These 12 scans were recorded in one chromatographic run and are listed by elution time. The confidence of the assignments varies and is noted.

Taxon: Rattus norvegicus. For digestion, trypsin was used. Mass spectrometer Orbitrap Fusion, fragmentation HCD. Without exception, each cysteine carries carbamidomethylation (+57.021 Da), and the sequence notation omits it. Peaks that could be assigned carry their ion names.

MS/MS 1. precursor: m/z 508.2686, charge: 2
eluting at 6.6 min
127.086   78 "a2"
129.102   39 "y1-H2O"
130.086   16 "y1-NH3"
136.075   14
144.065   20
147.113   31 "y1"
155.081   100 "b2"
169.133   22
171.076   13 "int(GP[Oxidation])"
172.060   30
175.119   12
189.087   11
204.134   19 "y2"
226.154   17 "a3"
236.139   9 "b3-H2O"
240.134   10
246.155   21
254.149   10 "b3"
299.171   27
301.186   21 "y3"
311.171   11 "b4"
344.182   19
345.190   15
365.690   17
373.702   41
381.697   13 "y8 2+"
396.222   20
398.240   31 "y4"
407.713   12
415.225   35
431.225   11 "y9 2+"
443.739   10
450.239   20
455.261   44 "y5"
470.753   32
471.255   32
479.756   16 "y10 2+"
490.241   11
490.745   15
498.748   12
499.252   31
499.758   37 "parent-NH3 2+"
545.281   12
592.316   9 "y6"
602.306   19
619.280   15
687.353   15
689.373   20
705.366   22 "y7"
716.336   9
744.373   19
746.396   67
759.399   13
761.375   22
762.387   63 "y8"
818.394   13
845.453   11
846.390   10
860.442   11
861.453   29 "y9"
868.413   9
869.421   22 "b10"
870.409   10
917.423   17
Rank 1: GPVGP[Oxidation]HGPPGK (30%) / GPVGPHGPP[Oxidation]GK (30%) / GPVGPHGP[Oxidation]PGK (15%)
Neutral mass: 1014.523 Da

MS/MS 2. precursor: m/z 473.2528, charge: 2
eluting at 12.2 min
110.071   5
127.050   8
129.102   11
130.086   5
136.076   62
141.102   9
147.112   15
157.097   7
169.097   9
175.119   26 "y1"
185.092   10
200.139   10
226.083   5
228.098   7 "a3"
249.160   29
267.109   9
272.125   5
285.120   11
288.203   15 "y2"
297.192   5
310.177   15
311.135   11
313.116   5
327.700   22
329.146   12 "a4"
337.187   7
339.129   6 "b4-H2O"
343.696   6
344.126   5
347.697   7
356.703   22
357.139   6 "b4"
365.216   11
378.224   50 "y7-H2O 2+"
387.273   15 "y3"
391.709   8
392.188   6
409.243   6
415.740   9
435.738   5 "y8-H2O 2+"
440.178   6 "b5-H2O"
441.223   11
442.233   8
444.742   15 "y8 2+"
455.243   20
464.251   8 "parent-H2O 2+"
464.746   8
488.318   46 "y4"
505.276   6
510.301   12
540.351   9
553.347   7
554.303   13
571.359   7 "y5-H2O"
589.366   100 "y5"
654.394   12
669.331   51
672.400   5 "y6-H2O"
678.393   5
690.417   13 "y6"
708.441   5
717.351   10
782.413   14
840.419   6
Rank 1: GDT[Dehydrated]TTTVLR (45%) / GD[Dehydrated]TTTTVLR (25%) / GDTT[Dehydrated]TTVLR (15%)
Organism: Rattus norvegicus | Neutral mass: 944.491 Da

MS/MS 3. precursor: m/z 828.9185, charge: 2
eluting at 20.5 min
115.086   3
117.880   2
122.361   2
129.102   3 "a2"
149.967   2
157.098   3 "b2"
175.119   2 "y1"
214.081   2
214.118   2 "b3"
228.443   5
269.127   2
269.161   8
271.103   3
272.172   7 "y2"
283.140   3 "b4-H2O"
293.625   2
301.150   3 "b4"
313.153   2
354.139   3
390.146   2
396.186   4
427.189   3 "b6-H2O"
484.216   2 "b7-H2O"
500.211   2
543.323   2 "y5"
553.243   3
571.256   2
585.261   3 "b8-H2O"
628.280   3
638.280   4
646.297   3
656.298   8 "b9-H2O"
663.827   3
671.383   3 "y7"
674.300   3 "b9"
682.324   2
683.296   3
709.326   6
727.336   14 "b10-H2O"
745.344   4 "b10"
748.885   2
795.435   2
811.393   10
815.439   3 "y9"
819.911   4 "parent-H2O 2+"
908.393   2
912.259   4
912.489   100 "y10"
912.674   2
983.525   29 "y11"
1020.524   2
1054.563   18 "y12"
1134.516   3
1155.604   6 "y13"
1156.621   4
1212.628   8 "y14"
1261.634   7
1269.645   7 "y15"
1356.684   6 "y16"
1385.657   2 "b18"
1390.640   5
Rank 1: GVGSSGGTAAPGSGAGTLPR (99%)
Neutral mass: 1655.822 Da

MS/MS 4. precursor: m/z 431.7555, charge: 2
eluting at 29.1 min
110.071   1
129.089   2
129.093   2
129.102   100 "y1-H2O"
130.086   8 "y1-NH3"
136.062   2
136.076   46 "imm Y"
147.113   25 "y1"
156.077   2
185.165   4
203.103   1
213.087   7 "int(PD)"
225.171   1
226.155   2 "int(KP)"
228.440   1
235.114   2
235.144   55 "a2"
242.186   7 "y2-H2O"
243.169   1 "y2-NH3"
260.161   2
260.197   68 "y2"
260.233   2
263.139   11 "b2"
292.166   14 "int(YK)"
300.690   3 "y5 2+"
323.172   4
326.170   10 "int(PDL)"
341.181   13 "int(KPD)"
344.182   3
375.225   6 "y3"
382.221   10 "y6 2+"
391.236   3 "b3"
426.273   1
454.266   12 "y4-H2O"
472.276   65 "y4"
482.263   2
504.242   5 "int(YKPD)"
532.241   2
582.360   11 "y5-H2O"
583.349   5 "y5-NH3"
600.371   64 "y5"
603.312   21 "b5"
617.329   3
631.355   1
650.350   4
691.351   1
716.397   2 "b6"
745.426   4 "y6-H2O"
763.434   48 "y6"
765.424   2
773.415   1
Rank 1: VYKPDLK (99%)
Organism: Rattus norvegicus | Neutral mass: 861.496 Da

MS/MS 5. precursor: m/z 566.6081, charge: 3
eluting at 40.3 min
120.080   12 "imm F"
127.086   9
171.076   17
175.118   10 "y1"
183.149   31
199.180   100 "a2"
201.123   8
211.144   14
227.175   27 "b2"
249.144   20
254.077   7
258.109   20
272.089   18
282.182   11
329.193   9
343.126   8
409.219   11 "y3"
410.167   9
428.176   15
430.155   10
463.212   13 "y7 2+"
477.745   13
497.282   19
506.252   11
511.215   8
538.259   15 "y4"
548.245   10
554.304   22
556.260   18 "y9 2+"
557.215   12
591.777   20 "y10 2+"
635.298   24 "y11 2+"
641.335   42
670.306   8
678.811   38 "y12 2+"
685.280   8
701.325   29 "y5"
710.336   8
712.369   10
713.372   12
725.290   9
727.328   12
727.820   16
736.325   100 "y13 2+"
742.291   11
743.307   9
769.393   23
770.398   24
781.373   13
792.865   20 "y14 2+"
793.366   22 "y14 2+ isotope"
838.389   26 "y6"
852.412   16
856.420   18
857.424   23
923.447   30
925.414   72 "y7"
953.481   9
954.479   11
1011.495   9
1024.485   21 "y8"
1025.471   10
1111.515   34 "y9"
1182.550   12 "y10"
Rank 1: LLDSSASVSHYEFSR (99%)
Organism: Rattus norvegicus | Neutral mass: 1696.802 Da

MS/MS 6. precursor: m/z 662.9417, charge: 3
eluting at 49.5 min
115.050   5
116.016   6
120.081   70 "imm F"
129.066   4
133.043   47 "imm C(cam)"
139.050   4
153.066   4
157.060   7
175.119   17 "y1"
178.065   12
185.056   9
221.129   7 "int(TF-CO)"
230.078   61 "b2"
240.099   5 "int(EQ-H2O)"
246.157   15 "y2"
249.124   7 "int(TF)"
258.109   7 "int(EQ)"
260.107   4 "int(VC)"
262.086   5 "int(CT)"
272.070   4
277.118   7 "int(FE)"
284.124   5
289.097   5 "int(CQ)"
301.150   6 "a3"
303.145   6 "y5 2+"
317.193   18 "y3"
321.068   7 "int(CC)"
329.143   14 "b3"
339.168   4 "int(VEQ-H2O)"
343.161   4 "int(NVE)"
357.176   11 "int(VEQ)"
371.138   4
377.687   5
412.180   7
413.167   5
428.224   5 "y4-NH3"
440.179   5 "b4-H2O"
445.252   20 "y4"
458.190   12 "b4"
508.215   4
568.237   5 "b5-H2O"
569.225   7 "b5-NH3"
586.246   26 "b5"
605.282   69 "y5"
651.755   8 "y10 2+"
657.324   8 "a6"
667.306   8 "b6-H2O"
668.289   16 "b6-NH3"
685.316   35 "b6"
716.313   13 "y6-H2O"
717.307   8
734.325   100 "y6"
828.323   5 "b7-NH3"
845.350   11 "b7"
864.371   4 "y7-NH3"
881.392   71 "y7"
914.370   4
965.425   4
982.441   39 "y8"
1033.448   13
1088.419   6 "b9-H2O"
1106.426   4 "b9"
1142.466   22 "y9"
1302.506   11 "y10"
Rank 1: N[Deamidated]NVEQVCCTFECQAAR (55%) / NN[Deamidated]VEQVCCTFECQAAR (45%)
Organism: Rattus norvegicus | Neutral mass: 1985.803 Da

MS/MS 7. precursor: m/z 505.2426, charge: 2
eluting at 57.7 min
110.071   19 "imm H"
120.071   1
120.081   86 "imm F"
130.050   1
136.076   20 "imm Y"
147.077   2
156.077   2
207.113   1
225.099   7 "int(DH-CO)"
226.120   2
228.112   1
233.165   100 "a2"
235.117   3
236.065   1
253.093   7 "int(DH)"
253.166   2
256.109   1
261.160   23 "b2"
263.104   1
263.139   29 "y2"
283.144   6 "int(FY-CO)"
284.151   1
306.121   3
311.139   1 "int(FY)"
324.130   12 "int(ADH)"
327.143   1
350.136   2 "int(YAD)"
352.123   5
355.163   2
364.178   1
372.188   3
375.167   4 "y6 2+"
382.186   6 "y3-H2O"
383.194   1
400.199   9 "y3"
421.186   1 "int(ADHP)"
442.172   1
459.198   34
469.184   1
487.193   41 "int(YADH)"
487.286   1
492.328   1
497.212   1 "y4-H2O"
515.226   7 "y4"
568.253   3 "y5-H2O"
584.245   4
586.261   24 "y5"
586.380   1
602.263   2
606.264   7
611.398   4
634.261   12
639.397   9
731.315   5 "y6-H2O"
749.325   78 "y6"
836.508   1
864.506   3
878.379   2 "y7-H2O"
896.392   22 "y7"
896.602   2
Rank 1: LFYADHPF (99%)
Organism: Rattus norvegicus | Neutral mass: 1008.471 Da

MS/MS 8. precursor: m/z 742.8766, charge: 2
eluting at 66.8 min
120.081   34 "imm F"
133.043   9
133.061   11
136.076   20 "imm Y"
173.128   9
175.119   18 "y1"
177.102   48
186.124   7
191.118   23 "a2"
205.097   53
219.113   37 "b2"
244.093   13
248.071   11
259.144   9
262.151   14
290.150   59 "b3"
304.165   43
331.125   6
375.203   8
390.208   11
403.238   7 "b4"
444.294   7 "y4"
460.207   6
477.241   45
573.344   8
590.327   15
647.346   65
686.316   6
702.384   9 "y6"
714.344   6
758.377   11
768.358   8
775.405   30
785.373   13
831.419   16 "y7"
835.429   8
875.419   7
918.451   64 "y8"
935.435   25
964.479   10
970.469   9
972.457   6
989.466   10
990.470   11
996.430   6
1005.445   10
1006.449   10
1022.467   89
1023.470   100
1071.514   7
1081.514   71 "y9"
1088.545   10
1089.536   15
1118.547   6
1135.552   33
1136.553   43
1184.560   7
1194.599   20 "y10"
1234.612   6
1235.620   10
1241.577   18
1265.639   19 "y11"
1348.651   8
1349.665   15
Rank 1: AFALYSEEEGVLR as its M+1 isotope (99%)
Organism: Rattus norvegicus | Neutral mass: 1483.739 Da (M+1 peak)

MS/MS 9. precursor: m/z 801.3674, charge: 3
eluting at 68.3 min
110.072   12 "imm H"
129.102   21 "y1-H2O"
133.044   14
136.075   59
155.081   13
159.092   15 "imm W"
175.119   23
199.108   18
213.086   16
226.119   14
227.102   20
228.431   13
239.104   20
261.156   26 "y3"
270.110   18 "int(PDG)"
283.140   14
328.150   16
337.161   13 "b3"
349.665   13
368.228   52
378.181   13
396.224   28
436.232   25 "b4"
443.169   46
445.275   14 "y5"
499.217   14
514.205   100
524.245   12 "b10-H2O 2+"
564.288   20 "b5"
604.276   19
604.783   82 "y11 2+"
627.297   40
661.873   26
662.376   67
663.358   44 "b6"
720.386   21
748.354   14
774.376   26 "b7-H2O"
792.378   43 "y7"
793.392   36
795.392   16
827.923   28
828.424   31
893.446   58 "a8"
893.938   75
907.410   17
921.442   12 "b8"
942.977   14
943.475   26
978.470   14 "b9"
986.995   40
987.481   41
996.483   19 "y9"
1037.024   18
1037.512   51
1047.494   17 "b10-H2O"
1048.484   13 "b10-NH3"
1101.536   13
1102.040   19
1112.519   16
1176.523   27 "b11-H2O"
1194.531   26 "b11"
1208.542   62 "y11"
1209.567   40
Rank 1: AQHVQVEEGSEPDGFW[Dioxidation]EALGGK (85%)
Organism: Rattus norvegicus | Neutral mass: 2401.080 Da

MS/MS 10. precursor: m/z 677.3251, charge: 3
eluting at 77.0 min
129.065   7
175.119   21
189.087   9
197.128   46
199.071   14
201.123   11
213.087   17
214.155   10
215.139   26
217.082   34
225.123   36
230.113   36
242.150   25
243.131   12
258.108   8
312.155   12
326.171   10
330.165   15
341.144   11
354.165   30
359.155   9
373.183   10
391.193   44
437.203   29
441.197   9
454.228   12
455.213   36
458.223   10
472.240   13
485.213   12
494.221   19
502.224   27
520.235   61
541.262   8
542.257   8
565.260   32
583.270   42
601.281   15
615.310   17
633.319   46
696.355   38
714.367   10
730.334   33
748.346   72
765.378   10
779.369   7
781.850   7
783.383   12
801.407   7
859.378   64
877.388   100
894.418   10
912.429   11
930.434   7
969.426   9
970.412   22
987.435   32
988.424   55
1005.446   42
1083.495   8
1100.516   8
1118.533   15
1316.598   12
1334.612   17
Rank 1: unassigned
Neutral mass: 2028.953 Da

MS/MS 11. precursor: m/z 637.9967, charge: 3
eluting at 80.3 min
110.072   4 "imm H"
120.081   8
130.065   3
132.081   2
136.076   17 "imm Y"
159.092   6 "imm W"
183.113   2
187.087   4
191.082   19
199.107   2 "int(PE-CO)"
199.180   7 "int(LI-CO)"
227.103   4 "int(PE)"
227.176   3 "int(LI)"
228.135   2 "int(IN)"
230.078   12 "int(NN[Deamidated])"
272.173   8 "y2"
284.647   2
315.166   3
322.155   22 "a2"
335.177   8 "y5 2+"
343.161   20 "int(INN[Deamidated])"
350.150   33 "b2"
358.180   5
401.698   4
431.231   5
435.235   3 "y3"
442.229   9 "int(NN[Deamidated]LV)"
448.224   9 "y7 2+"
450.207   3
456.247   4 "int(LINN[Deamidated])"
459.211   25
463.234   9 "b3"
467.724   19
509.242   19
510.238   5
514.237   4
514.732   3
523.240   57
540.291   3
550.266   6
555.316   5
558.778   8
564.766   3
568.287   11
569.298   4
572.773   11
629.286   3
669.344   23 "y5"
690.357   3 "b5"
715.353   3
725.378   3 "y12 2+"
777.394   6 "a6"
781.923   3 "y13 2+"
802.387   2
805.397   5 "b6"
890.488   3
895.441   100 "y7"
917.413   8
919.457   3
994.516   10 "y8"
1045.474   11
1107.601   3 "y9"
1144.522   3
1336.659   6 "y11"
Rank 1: YWLINN[Deamidated]LVPEPHYPR (80%) / YWLIN[Deamidated]NLVPEPHYPR (15%)
Organism: Rattus norvegicus | Neutral mass: 1910.968 Da

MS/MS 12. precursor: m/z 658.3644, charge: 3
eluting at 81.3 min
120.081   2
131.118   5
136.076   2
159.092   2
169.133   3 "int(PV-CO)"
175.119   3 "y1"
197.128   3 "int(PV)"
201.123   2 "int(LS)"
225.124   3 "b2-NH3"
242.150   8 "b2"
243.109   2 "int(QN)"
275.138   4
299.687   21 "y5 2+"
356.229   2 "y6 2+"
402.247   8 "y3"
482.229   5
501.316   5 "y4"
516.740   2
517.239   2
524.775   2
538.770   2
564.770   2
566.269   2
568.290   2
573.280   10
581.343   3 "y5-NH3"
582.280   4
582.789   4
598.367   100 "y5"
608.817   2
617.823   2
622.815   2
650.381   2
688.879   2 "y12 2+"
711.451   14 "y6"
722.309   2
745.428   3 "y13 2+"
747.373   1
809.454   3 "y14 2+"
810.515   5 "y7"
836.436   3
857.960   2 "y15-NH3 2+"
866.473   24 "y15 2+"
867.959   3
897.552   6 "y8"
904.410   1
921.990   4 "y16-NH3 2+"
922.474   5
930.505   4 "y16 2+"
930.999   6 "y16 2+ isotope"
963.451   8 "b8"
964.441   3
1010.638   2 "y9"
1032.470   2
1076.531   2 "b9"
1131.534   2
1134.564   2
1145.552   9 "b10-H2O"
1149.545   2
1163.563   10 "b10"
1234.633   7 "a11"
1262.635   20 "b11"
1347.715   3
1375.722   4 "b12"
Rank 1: IQNQLQTDLSVIPVINR with a sodium ion in place of a proton (+21.982 Da) (unlocalised) (90%)
Organism: Rattus norvegicus | Neutral mass: 1972.071 Da